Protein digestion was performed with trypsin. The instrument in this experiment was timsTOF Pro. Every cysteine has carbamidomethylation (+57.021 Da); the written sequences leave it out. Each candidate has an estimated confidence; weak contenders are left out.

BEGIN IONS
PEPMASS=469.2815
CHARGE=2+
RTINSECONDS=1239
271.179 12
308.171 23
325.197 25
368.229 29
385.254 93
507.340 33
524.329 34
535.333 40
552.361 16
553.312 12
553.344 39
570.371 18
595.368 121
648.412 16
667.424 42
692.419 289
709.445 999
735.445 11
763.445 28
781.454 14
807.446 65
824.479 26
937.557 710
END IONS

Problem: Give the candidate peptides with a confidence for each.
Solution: LDPARPLR - high, 99%

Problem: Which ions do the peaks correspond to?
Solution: 271.179 is y4²⁺ | 325.197 is int PAR | 368.229 is y3-NH3 | 385.254 is y3 | 524.329 is y4-NH3 | 535.333 is int PARPL | 553.312 is b5 | 595.368 is y5-NH3 | 692.419 is y6-NH3 | 709.445 is y6 | 735.445 is a7 | 763.445 is b7 | 807.446 is y7-NH3 | 824.479 is y7 | 937.557 is parent

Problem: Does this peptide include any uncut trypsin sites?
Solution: Missed cleavages: none.

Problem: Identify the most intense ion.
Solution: mz=709.445; ion=y6; description=the last 6 residues (PARPLR), charge 1+

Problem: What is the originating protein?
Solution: Uncharacterized protein (CCNA_01533, A0A0H3C7L3), residues 60 to 67.

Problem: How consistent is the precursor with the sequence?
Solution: Theory gives m/z 469.2825; the error is then -2.2 ppm.